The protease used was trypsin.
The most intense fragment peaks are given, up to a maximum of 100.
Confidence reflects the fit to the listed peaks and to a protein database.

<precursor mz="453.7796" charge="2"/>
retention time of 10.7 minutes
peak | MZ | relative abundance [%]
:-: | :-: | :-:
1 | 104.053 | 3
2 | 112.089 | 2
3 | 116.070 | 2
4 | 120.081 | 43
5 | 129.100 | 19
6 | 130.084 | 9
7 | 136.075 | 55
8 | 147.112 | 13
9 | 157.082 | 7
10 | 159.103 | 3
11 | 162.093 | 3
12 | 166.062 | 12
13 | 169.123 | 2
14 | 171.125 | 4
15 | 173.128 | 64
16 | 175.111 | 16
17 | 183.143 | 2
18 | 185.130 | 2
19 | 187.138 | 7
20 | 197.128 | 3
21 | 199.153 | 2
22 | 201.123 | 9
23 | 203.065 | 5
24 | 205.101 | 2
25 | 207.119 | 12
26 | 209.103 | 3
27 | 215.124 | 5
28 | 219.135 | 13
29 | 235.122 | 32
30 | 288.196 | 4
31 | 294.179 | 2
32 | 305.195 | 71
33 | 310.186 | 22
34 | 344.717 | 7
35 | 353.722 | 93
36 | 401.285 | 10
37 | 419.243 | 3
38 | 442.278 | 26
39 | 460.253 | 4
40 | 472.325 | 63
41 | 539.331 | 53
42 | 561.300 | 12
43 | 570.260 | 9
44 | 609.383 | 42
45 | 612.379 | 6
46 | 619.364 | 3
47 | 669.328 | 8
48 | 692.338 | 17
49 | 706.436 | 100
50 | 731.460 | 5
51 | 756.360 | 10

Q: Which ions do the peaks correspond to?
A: y(3) +ILR 401.285; y(4) +A 472.325; y(5) +H 609.383; y(5) 2+ 305.195; y(6) +P 706.436; y(6) 2+ 353.722; b(2) +SL 201.123; b(6) 2+ 310.186; a(2) 173.128; AI internal 185.130; HA internal 209.103; LPHA internal 419.243

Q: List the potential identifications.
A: SLPHAILR, 98%

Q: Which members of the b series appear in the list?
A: b2 and b6.